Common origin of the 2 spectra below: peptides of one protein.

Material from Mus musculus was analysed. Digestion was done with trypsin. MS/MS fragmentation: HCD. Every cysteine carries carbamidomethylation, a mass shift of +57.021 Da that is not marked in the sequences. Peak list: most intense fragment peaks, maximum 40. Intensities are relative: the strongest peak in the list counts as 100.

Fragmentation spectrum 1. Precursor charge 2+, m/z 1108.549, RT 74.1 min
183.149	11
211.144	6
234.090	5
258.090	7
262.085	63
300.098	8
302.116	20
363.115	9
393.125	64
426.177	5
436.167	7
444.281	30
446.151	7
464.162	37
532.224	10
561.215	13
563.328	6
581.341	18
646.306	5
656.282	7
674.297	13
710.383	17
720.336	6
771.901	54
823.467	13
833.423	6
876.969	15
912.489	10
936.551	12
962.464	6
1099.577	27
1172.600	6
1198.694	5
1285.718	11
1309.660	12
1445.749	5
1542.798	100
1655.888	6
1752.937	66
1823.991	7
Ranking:
1. TCMAPLPCSVYLIEHPSLK (confidence 0.99)
Annotated peaks:
1542.798	y(13)
1752.937	y(15)
393.125	b(3)
262.085	b(2)
771.901	y(13)^2
464.162	b(4)
444.281	y(4)
581.341	y(5)
710.383	y(6)
876.969	y(15)^2
561.215	b(5)
674.297	b(6)
823.467	y(7)
936.551	y(8)
183.149	internal PL-CO
1285.718	y(11)
912.489	y(16)^2
363.115	internal CMA
656.282	b(6)-H2O
436.167	a(4)
446.151	b(4)-H2O
258.090	internal PC
211.144	internal PL
1655.888	y(14)
563.328	y(5)-H2O
720.336	internal PCSVYL
1445.749	y(12)
646.306	a(6)
234.090	a(2)
1198.694	y(10)

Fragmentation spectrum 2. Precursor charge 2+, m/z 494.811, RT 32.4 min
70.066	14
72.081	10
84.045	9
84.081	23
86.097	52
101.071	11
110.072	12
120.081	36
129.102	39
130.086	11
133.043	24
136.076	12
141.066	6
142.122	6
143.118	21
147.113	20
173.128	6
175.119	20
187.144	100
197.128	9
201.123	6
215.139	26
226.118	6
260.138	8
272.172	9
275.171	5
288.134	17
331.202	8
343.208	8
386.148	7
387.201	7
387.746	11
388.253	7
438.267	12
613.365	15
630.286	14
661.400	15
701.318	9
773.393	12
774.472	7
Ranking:
1. LTLSAKSIR (confidence 0.99)
Annotated peaks:
187.144	a(2)
86.097	immonium L/I
215.139	b(2)
84.081	immonium K-NH3
175.119	y(1)
661.400	y(6)
438.267	y(8)^2
387.746	y(7)^2
197.128	b(2)-H2O
331.202	y(6)^2
774.472	y(7)
201.123	internal LS
173.128	internal LS-CO

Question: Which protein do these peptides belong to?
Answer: Aspartoacylase (Aspa, Q8R3P0).

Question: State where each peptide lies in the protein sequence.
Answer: TCMAPLPCSVYLIEHPSLK (144-162), LTLSAKSIR (300-308).

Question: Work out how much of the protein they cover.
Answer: Coverage by residue: 28 of 312 (9%).